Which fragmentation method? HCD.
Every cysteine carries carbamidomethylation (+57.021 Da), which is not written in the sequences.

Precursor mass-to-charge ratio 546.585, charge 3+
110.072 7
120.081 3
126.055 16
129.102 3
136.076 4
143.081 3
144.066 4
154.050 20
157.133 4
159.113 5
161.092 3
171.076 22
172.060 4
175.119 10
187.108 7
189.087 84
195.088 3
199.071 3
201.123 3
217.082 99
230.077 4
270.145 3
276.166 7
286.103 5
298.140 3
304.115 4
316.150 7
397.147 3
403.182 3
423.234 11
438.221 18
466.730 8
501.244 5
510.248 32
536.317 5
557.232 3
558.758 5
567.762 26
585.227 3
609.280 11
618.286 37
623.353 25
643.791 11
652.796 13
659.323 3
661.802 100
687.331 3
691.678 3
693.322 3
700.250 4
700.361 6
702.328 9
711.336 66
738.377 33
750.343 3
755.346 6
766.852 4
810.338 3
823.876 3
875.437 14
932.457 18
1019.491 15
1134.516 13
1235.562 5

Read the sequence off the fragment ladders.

The precursor is at m/z 546.585, its charge is 3+, and its neutral mass is 1636.733 Da.

y fragments, read from the C-terminus, starting with one water and one proton (19.018):
y1 175.119: +156.101 = R
y2 276.166: +101.047 = T
y3 423.234: +147.068 = F
y4 536.317: +113.083 = L/I
y5 623.353: +87.036 = S
y6 738.377: +115.024 = D
y7 875.437: +137.060 = H
y8 932.457: +57.020 = G
y9 1019.491: +87.034 = S
y10 1134.516: +115.025 = D
y11 1235.562: +101.046 = T
Spacing between the final y ion and MH+: 402.18 = a stretch of undetermined residues

From a start of one proton (1.007), the b ions read from the N-terminal end:
b2 217.082: +216.075 = a gap that could be D + T, or E + S
b3 316.150: +99.068 = V
b4 403.182: +87.032 = S

These steps get as far as [216.075 Da]VSTDSGHDSLFTR, leaving the gaps open. L is written for L/I.

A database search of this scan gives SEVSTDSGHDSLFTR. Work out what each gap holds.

216.075: SE, 216.075 by calculation
Whole peptide: calculated 1636.733 Da, measured 1636.733.

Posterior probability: 99%
Marked peaks: 661.80 is y(12)++, 217.08 is b(2), 189.09 is a(2), 711.34 is y(13)++, 618.29 is y(11)++, 738.38 is y(6), 510.25 is y(9)++, 567.76 is y(10)++, 623.35 is y(5), 438.22 is y(7)++, 932.46 is y(8), 1019.49 is y(9), 875.44 is y(7), 652.80 is y(12)-H2O++, 1134.52 is y(10), 609.28 is y(11)-H2O++, 423.23 is y(3), 175.12 is y(1), 702.33 is y(13)-H2O++, 466.73 is y(8)++, 187.11 is int VS, 110.07 is immonium H, 316.15 is b(3), 276.17 is y(2), 536.32 is y(4), 159.11 is int VS-CO, 286.10 is int STD-H2O, 558.76 is y(10)-H2O++, 1235.56 is y(11), 501.24 is y(9)-H2O++, 304.12 is int STD, 766.85 is y(14)-H2O++, 298.14 is b(3)-H2O, 397.15 is int DSGH, 120.08 is immonium F, 199.07 is b(2)-H2O, 201.12 is int SL, 403.18 is b(4), 195.09 is int GH